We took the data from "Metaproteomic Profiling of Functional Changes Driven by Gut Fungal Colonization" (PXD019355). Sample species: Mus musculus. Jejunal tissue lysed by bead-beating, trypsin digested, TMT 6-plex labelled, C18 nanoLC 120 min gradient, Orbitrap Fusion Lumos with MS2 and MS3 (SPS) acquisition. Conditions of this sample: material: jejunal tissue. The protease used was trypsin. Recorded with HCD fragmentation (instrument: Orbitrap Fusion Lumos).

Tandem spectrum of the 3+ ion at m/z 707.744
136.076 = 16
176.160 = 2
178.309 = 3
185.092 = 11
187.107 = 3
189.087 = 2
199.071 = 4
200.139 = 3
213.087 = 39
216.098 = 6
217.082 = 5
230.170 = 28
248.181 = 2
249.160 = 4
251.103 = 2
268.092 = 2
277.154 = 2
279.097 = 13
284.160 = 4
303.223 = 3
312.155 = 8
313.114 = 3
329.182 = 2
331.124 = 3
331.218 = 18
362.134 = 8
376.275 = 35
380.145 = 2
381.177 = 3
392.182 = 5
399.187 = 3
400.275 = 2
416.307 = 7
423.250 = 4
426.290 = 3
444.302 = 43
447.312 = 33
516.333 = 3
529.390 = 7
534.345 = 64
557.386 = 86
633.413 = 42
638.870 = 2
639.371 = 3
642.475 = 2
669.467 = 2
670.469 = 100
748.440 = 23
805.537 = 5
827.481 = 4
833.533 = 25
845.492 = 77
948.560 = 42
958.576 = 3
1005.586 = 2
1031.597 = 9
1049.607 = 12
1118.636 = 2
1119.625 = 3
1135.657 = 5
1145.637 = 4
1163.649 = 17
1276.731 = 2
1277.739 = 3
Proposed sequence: (tmt)-TIILYDTNLPDVSAK(tmt)
Confidence in the match: 0.99
Other candidates: none
Chemical formula: C91[13C]8H163N19[15N]2O29; Calculated mass: 2120.2135 Da; Backbone bonds with an ion: 14 of 14; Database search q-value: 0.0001; Protein match: Ketohexokinase (Khk, P97328); Taxon: Mus musculus; Measured neutral mass: 2120.210 Da
Fragment annotation:
  376.275 y1
  447.312 y2
  534.345 y3
  633.413 y4
  748.440 y5
  845.492 y6
  423.250 y6^2
  958.576 y7
  331.218 b1
  444.302 b2
  557.386 b3
  670.469 b4
  833.533 b5
  948.560 b6
  1049.607 b7
  1163.649 b8
  1276.731 b9
  516.333 y3-H2O
  827.481 y6-H2O
  426.290 b2-H2O
  1031.597 b7-H2O
  1145.637 b8-H2O
  303.223 a1
  416.307 a2
  529.390 a3
  642.475 a4
  805.537 a5
  1135.657 a8
  185.092 PD-CO internal
  187.107 VS internal
  189.087 DT-CO internal
  199.071 DT-H2O internal
  213.087 PD internal
  216.098 TN internal
  217.082 DT internal
  249.160 LY-CO internal
  251.103 YD-CO internal
  277.154 LY internal
  279.097 YD internal
  312.155 PDV internal
  313.114 DTN-H2O internal
  329.182 TNL internal
  331.124 DTN internal
  362.134 YDT-H2O internal
  380.145 YDT internal
  392.182 LYD internal
  399.187 PDVS internal
  136.076 Y immonium
  230.170 intact tag
  1277.739 b9 13C